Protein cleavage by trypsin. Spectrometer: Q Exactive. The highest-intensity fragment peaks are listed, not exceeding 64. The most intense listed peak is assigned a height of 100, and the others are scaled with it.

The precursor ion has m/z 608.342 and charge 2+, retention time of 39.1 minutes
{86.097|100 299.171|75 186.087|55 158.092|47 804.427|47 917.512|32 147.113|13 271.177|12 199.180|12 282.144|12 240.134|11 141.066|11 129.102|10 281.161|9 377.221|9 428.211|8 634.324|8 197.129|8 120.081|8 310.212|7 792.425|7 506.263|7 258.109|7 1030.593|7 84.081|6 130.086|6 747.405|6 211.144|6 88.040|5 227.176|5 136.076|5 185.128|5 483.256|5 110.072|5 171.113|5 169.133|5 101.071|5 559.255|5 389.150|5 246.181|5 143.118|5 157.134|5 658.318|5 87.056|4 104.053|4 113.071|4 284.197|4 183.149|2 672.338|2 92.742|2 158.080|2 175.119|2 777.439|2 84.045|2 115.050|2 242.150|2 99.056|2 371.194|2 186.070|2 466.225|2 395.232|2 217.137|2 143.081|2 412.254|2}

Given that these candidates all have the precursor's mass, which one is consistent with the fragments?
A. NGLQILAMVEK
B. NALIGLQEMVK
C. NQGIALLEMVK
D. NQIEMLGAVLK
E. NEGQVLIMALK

B: NALIGLQEMVK. b and y ions matched to peaks: 2 for A, 12 for B, 4 for C, 1 for D and 1 for E.

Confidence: firm, 99%
Assignments: {"immonium E-H2O": 84.045, "immonium K-NH3": 84.081, "immonium L/I": 86.097, "a1": 87.056, "immonium Q": 101.071, "immonium M": 104.053, "y1-H2O": 129.102, "y1-NH3": 130.086, "int. IG-CO": 143.118, "y1": 147.113, "int. AL-CO": 157.134, "a2": 158.092, "int. IG": 171.113, "int. AL": 185.128, "b2": 186.087, "int. LI-CO": 199.180, "int. LI": 227.176, "int. LQ": 242.150, "y2": 246.181, "int. QE": 258.109, "a3": 271.177, "b3-H2O": 281.161, "b3-NH3": 282.144, "int. LIG": 284.197, "b3": 299.171, "int. LQE": 371.194, "y3": 377.221, "int. QEM": 389.150, "b4-NH3": 395.232, "b4": 412.254, "int. GLQE": 428.211, "y4": 506.263, "y5": 634.324, "y6": 747.405, "y7": 804.427, "y8": 917.512, "y9": 1030.593}